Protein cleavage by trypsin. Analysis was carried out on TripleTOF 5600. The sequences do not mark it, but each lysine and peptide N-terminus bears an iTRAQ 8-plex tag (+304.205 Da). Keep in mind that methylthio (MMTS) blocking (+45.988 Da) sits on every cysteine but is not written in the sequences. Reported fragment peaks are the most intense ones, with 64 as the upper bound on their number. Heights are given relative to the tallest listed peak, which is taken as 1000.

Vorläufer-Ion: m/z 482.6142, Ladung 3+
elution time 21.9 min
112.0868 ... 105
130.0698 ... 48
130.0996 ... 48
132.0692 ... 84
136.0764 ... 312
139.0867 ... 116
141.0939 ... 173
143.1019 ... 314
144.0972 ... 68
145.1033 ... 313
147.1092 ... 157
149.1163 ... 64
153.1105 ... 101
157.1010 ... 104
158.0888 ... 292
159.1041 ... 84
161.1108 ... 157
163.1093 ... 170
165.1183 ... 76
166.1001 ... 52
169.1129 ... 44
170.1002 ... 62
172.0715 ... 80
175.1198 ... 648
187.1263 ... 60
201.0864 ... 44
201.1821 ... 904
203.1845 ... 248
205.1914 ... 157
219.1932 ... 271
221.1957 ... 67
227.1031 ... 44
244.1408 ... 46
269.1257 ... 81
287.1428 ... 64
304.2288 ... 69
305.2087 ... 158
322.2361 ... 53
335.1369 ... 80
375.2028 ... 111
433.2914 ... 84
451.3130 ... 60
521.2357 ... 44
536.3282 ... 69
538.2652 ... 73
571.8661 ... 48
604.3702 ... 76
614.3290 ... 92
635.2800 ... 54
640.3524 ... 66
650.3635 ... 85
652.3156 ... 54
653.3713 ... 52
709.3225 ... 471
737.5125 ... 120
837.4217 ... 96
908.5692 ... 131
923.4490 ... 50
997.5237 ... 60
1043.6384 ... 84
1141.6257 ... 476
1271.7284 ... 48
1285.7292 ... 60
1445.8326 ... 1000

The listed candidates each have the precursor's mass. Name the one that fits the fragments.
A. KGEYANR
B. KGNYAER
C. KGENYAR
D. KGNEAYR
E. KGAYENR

Candidate B. Matched b and y ion counts: 5 for A, 9 for B, 5 for C, 7 for D and 6 for E.

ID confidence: 98%
Ions assigned:
ion	m/z
y1 +R	175.1198
y3 +AE	375.2028
y4 +Y	538.2652
y5 +N	652.3156
y6 +G	709.3225
b1 +K	737.5125
b3 +GN	908.5692
b4^2+ +Y	536.3282
b6 +AE	1271.7284
y4-NH3	521.2357
y5-NH3	635.2800
p	1445.8326
int(GNY)	335.1369
imm R-NH3	112.0868
imm Y	136.0764